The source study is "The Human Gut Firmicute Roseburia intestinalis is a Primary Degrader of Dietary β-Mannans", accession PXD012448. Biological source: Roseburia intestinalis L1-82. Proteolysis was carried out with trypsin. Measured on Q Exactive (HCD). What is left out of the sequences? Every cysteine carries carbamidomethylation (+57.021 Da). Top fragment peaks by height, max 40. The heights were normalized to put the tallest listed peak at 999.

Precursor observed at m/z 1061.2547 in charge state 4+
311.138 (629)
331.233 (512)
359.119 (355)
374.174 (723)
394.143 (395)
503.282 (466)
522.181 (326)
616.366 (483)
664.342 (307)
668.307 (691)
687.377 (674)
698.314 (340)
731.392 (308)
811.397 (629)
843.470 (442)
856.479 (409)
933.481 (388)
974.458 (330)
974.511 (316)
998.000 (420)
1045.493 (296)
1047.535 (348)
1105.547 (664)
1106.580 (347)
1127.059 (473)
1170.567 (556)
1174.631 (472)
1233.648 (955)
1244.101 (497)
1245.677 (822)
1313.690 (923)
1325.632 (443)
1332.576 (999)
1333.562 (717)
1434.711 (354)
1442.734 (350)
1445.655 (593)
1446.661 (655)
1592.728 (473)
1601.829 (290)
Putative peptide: KDYQYLYADGDLFYFMDVETYDQIALSKDDIGDALK
Estimated probability: 99%
Alternative assignments: nothing close
Modifications: none | Chemical formula: C194H281N41O64S | Theoretical neutral mass: 4240.9715 Da | Intensity explained: 59% | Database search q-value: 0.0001
Fragment annotation: internal FY = 311.138, y3 = 331.233, internal ADGD = 359.119, internal FMD = 394.143, y5 = 503.282, y6 = 616.366, b5 = 698.314, y7 = 731.392, b6 = 811.397, y17^2 = 933.481, b7 = 974.458, y9 = 974.511, y18^2 = 998.000, b8 = 1045.493, y19^2 = 1047.535, y21^2 = 1170.567, y11 = 1174.631, y22^2 = 1244.101, y12 = 1245.677, y23^2 = 1325.632, b11 = 1332.576, b12 = 1445.655, b12 isotope = 1446.661, b13 = 1592.728, y15 = 1601.829